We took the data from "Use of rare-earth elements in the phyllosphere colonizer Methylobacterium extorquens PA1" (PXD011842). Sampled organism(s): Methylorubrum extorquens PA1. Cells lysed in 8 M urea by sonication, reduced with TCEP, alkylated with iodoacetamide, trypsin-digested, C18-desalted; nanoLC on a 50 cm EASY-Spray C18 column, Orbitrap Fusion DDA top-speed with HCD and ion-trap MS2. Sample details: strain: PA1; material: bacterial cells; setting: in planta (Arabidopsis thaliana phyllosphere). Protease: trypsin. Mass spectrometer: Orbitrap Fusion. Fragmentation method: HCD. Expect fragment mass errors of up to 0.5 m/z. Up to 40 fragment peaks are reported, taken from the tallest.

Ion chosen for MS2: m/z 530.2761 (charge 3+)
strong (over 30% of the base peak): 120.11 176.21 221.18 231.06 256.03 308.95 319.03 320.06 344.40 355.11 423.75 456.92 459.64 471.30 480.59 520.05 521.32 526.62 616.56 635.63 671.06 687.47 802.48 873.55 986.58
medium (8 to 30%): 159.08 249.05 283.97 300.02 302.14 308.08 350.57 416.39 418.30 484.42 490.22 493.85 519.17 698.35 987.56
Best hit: FTAPWLADAPTDRK
Assignment confidence: high
Monoisotopic mass: 1587.8045 Da; Explained intensity: 49%; From protein: Leucine--tRNA ligase (leuS, A0A2N9AUK5); Position in protein: 533-546; Order not shown by the fragments: F1-T2, P4-W5, D12-K14
Annotation:
mz,ion
418.30,y3
519.17,y4
616.56,y5
308.95,y5(2+)
687.47,y6
344.40,y6(2+)
802.48,y7
873.55,y8
986.58,y9
493.85,y9(2+)
635.63,y11(2+)
671.06,y12(2+)
249.05,b2
698.35,b6-H2O
221.18,a2
302.14,b3-H2O or b5(2+)
120.11,imm(F)
159.08,imm(W)
987.56,y9 isotope